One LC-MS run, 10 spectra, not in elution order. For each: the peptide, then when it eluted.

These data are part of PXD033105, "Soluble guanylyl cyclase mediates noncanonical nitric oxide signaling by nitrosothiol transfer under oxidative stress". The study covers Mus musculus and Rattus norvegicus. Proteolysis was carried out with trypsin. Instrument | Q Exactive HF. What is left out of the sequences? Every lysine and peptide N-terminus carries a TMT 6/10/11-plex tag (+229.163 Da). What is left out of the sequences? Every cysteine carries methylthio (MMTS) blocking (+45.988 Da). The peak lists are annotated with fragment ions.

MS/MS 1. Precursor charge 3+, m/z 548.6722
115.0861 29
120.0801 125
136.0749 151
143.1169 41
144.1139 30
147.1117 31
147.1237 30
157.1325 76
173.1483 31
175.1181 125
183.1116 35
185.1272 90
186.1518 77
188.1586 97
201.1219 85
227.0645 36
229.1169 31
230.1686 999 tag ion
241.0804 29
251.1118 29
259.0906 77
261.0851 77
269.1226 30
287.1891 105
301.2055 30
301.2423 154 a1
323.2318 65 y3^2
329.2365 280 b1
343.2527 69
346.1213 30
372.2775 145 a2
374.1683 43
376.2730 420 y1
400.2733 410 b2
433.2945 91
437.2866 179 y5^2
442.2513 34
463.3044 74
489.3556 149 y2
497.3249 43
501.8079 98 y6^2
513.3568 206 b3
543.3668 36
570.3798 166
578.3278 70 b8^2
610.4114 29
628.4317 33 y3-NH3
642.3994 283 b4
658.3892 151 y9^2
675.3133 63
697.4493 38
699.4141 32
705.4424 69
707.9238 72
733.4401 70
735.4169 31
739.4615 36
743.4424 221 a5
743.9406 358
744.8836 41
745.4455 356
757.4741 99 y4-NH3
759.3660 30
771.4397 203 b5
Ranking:
  VALEEVERLK: firm, 99%
Eluted at 147.9 min

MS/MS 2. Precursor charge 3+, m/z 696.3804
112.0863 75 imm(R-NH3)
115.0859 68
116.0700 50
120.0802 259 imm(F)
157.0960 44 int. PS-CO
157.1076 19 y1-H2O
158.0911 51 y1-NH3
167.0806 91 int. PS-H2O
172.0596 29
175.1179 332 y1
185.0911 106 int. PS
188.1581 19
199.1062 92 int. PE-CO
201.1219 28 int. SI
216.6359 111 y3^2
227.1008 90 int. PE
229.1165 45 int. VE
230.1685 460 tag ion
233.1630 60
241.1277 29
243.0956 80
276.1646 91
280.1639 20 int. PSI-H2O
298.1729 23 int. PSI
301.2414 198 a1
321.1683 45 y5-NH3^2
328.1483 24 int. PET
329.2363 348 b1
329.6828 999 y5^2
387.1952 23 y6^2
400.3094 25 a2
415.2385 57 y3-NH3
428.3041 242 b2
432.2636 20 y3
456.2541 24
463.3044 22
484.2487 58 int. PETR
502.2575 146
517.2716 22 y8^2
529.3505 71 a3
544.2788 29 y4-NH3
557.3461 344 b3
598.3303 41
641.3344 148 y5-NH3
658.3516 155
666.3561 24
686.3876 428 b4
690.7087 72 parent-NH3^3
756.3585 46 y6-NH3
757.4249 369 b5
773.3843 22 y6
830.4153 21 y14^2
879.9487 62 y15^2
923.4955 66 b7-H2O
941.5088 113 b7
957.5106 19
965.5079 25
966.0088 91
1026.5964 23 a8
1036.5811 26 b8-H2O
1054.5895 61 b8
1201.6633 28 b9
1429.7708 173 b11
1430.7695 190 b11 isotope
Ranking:
  VVEEAPSIFLDPETRR: firm, 99%
Eluted at 160.5 min

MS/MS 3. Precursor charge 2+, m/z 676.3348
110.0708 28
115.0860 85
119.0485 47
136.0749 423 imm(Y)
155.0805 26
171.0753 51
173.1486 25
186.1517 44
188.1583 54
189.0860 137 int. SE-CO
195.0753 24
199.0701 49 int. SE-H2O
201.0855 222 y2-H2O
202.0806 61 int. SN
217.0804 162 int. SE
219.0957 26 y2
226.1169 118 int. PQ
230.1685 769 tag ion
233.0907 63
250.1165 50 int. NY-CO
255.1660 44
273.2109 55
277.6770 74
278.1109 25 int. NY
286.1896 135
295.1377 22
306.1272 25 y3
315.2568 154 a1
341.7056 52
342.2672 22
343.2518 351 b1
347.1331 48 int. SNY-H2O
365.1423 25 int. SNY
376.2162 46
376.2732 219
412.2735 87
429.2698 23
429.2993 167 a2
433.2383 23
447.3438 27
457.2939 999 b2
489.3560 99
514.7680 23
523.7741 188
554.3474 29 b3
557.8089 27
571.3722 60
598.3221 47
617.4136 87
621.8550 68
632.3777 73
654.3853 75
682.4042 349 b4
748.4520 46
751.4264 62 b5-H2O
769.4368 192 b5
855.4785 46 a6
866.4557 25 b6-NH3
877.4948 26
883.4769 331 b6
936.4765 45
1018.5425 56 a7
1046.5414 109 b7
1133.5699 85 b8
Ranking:
  LNPQSNYSEA: firm, 99%
Eluted at 111.9 min

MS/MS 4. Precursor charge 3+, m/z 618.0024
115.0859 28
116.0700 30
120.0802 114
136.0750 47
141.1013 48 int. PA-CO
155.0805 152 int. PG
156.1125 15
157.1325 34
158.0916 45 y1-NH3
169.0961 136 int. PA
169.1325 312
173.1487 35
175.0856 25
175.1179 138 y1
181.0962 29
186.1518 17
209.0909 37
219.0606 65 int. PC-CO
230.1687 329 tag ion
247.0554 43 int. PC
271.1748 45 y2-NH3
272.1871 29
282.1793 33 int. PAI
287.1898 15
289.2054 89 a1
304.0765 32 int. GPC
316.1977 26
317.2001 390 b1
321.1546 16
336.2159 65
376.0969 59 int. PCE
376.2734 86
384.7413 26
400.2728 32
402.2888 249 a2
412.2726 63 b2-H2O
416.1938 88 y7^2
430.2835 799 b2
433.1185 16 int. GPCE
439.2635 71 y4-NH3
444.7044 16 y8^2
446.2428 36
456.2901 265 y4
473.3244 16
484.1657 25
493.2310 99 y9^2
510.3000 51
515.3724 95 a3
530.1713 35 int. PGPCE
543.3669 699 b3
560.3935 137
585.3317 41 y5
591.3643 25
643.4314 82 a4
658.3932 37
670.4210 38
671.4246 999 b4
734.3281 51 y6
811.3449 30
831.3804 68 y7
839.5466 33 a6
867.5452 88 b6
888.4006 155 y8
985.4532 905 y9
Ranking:
  SLLQPVPGPCEPAIR: firm, 99%
Eluted at 167.2 min

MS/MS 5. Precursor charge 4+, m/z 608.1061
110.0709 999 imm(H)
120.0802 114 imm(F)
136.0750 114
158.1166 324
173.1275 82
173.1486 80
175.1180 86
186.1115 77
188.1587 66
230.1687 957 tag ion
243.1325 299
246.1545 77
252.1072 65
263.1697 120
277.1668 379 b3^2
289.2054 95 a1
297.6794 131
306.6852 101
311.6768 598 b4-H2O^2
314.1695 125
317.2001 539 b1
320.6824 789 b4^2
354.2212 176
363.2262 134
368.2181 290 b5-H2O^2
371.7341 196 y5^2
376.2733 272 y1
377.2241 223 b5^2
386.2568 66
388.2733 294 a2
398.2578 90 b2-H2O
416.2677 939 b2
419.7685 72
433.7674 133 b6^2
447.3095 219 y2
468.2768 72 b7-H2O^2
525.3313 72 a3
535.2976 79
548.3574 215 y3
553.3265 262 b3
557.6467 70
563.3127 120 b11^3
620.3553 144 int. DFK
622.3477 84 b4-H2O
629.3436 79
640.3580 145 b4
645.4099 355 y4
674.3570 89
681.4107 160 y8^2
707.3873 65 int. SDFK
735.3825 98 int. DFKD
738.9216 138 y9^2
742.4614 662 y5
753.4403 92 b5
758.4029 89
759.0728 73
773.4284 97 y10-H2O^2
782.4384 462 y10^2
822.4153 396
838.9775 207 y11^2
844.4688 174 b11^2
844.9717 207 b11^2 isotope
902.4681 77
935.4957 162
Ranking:
  SVHSLISDFKDPPTAK: good, 90%
Eluted at 143.8 min

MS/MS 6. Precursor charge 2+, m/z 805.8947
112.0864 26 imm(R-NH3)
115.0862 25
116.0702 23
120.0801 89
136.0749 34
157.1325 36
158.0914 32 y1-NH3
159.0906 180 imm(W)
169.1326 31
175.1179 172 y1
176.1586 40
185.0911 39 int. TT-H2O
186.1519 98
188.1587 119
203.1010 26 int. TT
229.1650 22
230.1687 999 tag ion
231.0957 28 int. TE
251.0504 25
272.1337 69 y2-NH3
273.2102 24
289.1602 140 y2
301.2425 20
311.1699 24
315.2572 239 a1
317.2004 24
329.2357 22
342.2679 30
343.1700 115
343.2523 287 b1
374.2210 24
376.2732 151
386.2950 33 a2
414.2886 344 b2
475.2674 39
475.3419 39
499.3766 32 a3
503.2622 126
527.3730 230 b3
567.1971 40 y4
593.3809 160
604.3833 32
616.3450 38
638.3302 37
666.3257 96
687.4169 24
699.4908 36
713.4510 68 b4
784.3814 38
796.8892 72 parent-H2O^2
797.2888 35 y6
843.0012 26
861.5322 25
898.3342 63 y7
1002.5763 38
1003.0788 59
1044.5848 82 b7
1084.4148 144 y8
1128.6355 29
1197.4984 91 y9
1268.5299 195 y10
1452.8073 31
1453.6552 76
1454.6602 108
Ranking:
  IAIWTTECENR: firm, 99%
Eluted at 166.7 min

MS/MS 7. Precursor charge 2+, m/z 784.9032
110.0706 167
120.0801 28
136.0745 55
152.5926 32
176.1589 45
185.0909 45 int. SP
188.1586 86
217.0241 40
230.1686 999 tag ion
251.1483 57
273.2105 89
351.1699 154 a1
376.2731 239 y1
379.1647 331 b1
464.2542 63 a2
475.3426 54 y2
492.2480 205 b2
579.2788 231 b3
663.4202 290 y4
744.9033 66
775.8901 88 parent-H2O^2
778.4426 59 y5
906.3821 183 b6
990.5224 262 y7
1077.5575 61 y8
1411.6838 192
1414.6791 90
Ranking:
  CLSPDDSTVK: firm, 99%
Eluted at 128.8 min

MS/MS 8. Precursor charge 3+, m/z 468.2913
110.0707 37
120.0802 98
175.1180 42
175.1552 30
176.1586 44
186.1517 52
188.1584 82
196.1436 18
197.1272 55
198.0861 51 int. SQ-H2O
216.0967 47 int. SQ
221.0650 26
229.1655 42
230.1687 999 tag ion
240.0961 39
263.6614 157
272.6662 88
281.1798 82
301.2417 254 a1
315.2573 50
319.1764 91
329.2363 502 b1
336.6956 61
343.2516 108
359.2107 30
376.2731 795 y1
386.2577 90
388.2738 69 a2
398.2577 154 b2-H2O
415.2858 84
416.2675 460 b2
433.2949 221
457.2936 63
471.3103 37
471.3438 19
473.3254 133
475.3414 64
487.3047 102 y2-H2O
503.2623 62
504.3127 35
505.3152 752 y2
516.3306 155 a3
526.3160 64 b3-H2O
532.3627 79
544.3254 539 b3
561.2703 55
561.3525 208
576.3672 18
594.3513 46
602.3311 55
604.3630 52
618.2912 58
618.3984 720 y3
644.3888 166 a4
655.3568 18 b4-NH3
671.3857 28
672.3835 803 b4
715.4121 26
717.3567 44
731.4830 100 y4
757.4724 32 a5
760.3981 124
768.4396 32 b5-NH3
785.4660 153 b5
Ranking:
  VSQQILEK: firm, 99%
Eluted at 120.7 min

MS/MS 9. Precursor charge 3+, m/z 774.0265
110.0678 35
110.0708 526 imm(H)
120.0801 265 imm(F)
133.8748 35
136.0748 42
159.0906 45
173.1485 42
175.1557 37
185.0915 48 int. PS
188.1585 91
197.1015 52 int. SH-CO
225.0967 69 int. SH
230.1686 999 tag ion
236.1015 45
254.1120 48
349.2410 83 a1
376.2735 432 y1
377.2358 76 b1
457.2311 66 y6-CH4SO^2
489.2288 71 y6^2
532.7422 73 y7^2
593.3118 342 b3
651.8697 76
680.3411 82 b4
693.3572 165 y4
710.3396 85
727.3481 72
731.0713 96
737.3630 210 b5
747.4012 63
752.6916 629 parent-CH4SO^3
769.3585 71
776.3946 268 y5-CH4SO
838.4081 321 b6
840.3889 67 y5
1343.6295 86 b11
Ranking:
  FTDSGTPSSFSHM(+15.99)DSDK: firm, 99%
Eluted at 107.5 min

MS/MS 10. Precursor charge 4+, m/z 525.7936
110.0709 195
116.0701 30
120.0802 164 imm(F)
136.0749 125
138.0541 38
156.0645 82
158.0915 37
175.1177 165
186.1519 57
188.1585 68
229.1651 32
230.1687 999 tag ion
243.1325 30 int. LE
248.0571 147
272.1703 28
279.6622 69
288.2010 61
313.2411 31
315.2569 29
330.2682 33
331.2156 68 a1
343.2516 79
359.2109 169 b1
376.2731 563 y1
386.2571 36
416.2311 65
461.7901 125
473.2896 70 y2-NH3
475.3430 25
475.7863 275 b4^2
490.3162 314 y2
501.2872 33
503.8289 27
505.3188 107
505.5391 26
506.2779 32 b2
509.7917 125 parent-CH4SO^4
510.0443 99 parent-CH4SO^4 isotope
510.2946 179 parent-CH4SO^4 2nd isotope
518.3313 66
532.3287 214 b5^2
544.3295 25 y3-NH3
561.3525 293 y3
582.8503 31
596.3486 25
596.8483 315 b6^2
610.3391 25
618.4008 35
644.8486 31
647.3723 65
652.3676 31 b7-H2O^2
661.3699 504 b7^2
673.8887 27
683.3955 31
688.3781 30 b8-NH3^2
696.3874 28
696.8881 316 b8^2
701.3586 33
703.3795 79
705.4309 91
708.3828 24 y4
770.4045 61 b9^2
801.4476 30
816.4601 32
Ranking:
  EFSKLEEAM(+15.99)ANK: firm, 99%
Eluted at 122.7 min